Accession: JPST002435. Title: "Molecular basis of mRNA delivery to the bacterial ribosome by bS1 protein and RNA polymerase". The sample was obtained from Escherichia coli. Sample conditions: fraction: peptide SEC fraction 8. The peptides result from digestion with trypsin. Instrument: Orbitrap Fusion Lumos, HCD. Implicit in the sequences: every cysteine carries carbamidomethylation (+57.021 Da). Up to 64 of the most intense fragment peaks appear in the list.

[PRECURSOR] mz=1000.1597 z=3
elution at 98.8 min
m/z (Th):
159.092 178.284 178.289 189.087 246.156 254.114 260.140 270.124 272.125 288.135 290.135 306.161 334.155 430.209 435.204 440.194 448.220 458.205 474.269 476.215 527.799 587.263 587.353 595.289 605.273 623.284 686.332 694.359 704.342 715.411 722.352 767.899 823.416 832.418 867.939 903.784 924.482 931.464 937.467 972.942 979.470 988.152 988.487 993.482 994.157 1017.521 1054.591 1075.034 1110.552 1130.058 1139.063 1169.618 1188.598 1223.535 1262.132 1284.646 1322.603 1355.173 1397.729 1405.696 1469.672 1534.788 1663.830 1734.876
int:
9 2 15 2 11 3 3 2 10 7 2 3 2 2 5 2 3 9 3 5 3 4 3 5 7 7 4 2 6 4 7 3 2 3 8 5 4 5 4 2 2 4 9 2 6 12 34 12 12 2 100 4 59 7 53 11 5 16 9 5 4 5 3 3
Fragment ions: 246.156 [y2] | 474.269 [y4] | 587.353 [y5] | 715.411 [y6] | 1054.591 [y9] | 527.799 [y9++] | 1169.618 [y10] | 1284.646 [y11] | 1397.729 [y12] | 1534.788 [y13] | 767.899 [y13++] | 1663.830 [y14] | 832.418 [y14++] | 1734.876 [y15] | 867.939 [y15++] | 924.482 [y16++] | 1017.521 [y17++] | 1075.034 [y18++] | 1110.552 [y19++] | 1139.063 [y20++] | 1188.598 [y21++] | 1262.132 [y22++] | 1355.173 [y23++] | 903.784 [y23+++] | 1405.696 [y24++] | 937.467 [y24+++] | 189.087 [b2] | 290.135 [b3] | 476.215 [b4] | 623.284 [b5] | 722.352 [b6] | 972.942 [b17++] | 823.416 [y14-H2O++] | 1130.058 [y20-H2O++] | 272.125 [b3-H2O] | 458.205 [b4-H2O] | 605.273 [b5-H2O] | 704.342 [b6-H2O] | 448.220 [a4] | 595.289 [a5] | 694.359 [a6] | 994.157 [p-H2O+++] | 260.140 [internal-TW-CO] | 270.124 [internal-TW-H2O] | 288.135 [internal-TW] | 306.161 [internal-WF-CO] | 334.155 [internal-WF] | 435.204 [internal-TWF] | 159.092 [imm(W)]
Peptide candidates:
* STTWFVGADWLAEHIDDPEIQIIDAR: very high, 99%
Modified residues: none
Chemical formula: C136H200N34O43
Calculated monoisotopic mass: 2997.4509 Da
Mass error: +2.1 ppm
Intensity explained: 88%
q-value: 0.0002
From protein: 3-mercaptopyruvate sulfurtransferase (sseA, P58388)
Residues: 2-27
Neutral mass: 2997.457 Da
Stretches of unproven order: S1-T2, P18-I20, I23-D24, A25-R26